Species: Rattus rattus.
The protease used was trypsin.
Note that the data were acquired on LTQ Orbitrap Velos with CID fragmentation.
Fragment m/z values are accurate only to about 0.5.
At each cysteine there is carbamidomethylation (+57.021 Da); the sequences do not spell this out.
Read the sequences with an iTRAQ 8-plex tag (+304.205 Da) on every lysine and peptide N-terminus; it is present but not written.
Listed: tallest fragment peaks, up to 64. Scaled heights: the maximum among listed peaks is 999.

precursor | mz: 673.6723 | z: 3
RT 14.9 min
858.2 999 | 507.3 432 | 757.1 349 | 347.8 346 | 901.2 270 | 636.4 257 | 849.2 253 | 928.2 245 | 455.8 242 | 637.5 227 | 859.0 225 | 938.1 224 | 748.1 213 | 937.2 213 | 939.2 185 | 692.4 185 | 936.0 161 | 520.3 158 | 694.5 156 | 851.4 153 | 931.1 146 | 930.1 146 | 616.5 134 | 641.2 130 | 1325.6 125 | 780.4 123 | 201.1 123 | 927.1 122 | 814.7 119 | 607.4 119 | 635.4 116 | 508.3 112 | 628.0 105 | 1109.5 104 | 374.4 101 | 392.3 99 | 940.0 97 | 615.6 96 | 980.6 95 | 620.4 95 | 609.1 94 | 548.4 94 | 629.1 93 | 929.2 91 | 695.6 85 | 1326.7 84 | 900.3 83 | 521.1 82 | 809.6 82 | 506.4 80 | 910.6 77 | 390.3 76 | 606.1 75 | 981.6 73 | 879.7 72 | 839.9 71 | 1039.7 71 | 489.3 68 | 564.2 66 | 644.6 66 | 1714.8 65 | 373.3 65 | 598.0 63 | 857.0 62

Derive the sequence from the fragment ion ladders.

The uncharged mass of the precursor at m/z 673.6723 (3+) is 2017.995 Da.

For the y series, read from the C-terminus and start from water plus a proton (19.018):
y 694.5: +675.5 = an unassigned stretch
y 809.6: +115.1 = D
y 910.6: +101.0 = T
y 1039.7: +129.1 = E
From the final y ion to the full peptide (MH+): 979.3 = an unassigned stretch

b series, N-terminal residue first, counted from a proton (1.007):
b1 392.3: +391.3 = S with the terminal +304.21
b2 507.3: +115.0 = D
b3 636.4: +129.1 = E
b5 780.4: +144.0 = a gap that could be G + S
b6 851.4: +71.0 = A
b8 1109.5: +258.1 = a mass that would fit E + E
b10 1325.6: +216.1 = a gap that could be D + T, or E + S
Taking water and the last b ion from MH+ leaves 675.4 = an unassigned stretch

Given the precursor mass, the b ion at 851.4 and the y ion at 1039.7 break bonds that are 128.9 apart: E

So far the sequence reads SDE<144.0>AEETD<675.5>, with masses in place of the unread parts.

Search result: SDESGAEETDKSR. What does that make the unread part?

SG weighs 144.053, for the gap of 144.0.
K[+304.2054]SR weighs 675.433, for the gap of 675.5.
The whole peptide comes to 2018.001 Da, against 2017.995 measured.

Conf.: 99%
Identified fragments: 694.5 y(3), 809.6 y(4), 910.6 y(5), 455.8 y(5)²⁺, 1039.7 y(6), 520.3 y(6)²⁺, 390.3 y(7)³⁺, 620.4 y(8)²⁺, 692.4 y(10)²⁺, 757.1 y(11)²⁺, 814.7 y(12)²⁺, 392.3 b(1), 507.3 b(2), 636.4 b(3), 780.4 b(5), 851.4 b(6), 1109.5 b(8), 606.1 b(9)²⁺, 1325.6 b(10), 879.7 b(11)²⁺, 748.1 y(11)-H2O²⁺, 489.3 b(2)-H2O, 508.3 b(2) isotope, 695.6 y(3) isotope, 1326.7 b(10) isotope